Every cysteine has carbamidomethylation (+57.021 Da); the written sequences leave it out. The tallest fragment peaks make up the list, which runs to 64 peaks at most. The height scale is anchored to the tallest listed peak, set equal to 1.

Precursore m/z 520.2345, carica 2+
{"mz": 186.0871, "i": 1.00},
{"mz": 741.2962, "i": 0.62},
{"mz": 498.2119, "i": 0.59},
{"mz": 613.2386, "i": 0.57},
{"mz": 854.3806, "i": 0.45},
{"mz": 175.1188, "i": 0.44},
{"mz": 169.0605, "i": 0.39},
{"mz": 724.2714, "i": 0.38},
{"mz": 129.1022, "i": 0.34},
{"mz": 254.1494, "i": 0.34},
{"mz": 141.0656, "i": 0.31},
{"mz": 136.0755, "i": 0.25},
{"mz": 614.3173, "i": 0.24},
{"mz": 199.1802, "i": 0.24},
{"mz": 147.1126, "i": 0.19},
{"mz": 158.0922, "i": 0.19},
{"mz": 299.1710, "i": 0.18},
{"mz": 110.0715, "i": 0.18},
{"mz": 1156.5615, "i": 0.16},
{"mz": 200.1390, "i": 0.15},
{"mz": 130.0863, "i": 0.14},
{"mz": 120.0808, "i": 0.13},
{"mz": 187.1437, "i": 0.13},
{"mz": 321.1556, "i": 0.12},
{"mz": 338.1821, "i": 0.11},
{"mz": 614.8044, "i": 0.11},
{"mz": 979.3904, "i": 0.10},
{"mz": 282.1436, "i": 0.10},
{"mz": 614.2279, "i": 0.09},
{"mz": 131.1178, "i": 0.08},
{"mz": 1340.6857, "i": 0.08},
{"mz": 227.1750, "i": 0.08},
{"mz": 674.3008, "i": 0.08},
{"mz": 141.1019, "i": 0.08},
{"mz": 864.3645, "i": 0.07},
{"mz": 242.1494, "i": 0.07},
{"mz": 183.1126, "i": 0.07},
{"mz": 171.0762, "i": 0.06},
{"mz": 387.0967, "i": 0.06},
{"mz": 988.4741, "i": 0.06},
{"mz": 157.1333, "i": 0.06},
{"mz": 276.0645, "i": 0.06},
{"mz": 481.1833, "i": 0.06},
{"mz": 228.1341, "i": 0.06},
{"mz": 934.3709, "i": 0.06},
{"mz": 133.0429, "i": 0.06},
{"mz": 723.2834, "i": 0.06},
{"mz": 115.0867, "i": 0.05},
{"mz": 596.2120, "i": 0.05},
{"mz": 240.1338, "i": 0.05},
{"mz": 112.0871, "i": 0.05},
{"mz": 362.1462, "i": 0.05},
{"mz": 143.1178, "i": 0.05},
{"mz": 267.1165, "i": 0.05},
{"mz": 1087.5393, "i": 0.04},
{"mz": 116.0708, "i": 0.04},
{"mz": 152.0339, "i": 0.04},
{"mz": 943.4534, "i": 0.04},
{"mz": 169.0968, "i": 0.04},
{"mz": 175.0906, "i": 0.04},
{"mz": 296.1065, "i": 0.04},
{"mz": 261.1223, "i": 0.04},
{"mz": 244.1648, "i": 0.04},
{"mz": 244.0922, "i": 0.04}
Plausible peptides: {"ANLQDCYR": "99%"}
Monoisotopic mass: 1038.4553 Da
Backbone bonds with an ion: 6 of 7
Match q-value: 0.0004
Neutral mass: 1038.454 Da
Order not fixed by the main ion series: A1-N2
Fragment assignments: 175.1188 -> y1+; 338.1821 -> y2+; 498.2119 -> y3+; 613.2386 -> y4+; 741.2962 -> y5+; 854.3806 -> y6+; 186.0871 -> b2+; 299.1710 -> b3+; 321.1556 -> y2-NH3+; 481.1833 -> y3-NH3+; 596.2120 -> y4-NH3+; 723.2834 -> y5-H2O+; 724.2714 -> y5-NH3+; 362.1462 -> y5-H2O++; 169.0605 -> b2-NH3+; 282.1436 -> b3-NH3+; 158.0922 -> a2+; 200.1390 -> int NL-CO; 228.1341 -> int NL; 242.1494 -> int LQ; 244.0922 -> int QD; 276.0645 -> int DC; 112.0871 -> immonium R-NH3; 133.0429 -> immonium C(cam); 136.0755 -> immonium Y

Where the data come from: The study's record names Spodoptera frugiperda and Trichoplusia ni. Conditions of this sample: strain: Sf21; material: cells; extract: tryptic peptides, high pH reversed-phase prefractionated; method: MaxQuant Andromeda peak list, HCD FTMS. The enzyme used for digestion was trypsin. Where isotope peaks gave a fragment's charge, it was converted to its singly charged m/z.